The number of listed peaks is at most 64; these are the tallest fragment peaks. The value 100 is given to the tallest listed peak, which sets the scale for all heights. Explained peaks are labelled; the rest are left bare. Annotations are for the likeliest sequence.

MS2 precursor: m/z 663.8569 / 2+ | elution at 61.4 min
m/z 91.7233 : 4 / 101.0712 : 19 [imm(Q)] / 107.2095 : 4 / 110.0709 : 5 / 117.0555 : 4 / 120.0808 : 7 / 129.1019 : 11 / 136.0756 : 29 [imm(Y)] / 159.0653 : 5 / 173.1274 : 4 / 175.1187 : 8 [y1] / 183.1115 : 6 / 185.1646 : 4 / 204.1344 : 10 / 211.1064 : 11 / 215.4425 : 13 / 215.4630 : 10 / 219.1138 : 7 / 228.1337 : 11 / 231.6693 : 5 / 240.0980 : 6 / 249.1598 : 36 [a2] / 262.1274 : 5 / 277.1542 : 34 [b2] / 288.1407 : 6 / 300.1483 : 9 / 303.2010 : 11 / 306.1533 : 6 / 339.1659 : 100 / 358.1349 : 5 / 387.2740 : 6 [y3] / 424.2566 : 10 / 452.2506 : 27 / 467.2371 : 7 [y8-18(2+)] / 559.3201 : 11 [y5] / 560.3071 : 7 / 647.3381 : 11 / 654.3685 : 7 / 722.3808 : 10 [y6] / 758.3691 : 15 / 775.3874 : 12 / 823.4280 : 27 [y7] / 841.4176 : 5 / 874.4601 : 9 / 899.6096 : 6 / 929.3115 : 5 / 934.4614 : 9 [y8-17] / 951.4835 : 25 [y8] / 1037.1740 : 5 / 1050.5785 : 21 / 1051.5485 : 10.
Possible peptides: {"YLVQTYGDVLR": "99%"}
Modifications: none; Formula: C61H95N15O18; Mass error: +1.0 ppm; Share of listed intensity explained: 34%; Bond coverage: 7 of 10; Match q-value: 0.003; Protein match: Serine/threonine-protein phosphatase 4 regulatory subunit 3 (PSY2, P40164); Protein's organism: Saccharomyces cerevisiae; Stretches of unproven order: Y1-L2, G7-D8, V9-L10

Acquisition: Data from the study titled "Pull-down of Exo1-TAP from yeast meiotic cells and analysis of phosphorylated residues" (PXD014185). In terms of species, the sample is from Saccharomyces cerevisiae. TAP pull-down on IgG magnetic beads with benzonase, SDS-PAGE, Exo1-TAP band excised, in-gel trypsin/LysC digestion; nanoLC C18 91 min gradient, Q Exactive HF-X, top20 HCD DDA. Enzymatic digestion was performed using trypsin. How were the spectra acquired? On Q Exactive HF-X, using HCD.